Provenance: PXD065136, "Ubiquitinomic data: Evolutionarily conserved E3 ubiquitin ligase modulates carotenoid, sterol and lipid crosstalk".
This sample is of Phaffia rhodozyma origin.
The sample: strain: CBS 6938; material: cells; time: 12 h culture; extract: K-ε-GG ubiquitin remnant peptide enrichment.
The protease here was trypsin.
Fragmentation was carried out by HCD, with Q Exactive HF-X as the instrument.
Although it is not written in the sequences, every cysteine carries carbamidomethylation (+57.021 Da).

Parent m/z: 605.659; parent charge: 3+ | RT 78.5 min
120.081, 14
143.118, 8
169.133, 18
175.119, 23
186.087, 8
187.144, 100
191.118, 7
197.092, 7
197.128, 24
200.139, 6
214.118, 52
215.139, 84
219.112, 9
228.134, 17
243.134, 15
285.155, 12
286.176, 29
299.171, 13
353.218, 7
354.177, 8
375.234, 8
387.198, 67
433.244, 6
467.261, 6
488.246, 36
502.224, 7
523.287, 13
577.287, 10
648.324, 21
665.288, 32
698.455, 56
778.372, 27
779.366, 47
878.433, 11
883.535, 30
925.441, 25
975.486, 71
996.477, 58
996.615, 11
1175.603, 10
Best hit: EIINAVSIPVMAK(+114.04)CR 99%
Modified residues: a diglycine remnant of ubiquitin on K13
Molecular formula: C77H135N23O23S2
Explained intensity: 36%
Bonds covered: 8 of 14
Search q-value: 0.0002
From protein: pyridoxal 5'-phosphate synthase (glutamine hydrolyzing) (A0A0F7SIU1)
Protein positions: 100-114
Observed mass: 1813.955 Da
Stretches of unproven order: E1-I2, I3-V6, S7-I8, K13-C14
Assigned peaks: {"y1": 175.119, "a2": 215.139, "b2": 243.134, "internal NAV": 285.155, "internal INA": 299.171, "y7++": 488.246, "b5-H2O": 523.287, "y3": 577.287, "y4": 648.324, "y5": 779.366, "y6": 878.433, "y7": 975.486, "y9": 1175.603}
Likely interfering peptide: TIAFIYDPDR, 2+, precursor 605.81. Ions: b3 286.176, y3 387.198, b4 433.244, y4 502.224, y5 665.288, y6 778.372, y7 925.441, y8 996.477